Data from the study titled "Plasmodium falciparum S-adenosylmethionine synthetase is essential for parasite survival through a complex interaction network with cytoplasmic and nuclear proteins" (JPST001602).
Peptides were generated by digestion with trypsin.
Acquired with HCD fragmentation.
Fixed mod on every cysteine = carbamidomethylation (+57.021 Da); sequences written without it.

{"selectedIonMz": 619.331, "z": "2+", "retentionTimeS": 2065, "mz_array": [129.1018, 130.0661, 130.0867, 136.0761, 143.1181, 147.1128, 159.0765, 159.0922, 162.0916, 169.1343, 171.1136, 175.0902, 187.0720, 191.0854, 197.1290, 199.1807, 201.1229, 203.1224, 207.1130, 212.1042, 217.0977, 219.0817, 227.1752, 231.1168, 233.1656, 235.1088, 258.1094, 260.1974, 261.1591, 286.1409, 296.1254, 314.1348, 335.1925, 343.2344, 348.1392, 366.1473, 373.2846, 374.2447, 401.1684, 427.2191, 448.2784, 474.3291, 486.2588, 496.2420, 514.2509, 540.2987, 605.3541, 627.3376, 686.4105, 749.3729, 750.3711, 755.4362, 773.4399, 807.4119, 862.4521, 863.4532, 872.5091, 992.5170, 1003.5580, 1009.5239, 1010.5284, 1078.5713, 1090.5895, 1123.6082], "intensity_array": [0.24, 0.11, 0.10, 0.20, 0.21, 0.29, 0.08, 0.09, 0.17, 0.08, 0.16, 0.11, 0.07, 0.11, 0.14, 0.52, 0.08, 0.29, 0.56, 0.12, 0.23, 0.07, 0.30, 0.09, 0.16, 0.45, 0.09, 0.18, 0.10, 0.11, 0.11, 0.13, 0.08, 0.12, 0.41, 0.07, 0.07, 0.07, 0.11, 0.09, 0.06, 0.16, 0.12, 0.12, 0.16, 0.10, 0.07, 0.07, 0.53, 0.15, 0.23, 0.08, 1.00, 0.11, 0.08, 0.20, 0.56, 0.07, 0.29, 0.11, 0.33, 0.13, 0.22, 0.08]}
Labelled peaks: {"y1-H2O": 129.1018, "y1-NH3": 130.0867, "y1": 147.1128, "int. SM-CO": 191.0854, "int. MV-CO": 203.1224, "a2": 207.1130, "b2-H2O": 217.0977, "int. SM": 219.0817, "int. MV": 231.1168, "b2": 235.1088, "y2": 260.1974, "int. PDT-H2O": 296.1254, "int. PDT": 314.1348, "y6-NH3²⁺": 335.1925, "b3-H2O": 348.1392, "b3": 366.1473, "y3": 373.2846, "int. SPDT": 401.1684, "int. PDTI": 427.2191, "y4": 474.3291, "y6": 686.4105, "y7-H2O": 755.4362, "y7": 773.4399, "y8": 872.5091, "y9": 1003.5580, "y10": 1090.5895}
Candidate: FSMVSPDTILK
Confidence: 99%
Calculated monoisotopic mass: 1236.6424 Da; Bonds covered: 9 of 10; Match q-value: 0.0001; Observed mass: 1236.647 Da
Probable second peptide in the scan: ILFLEGDISTK (2+, m/z 618.35): b2 227.1752, b3 374.2447, y4 448.2784, y7 749.3729, y8 862.4521, y9 1009.5239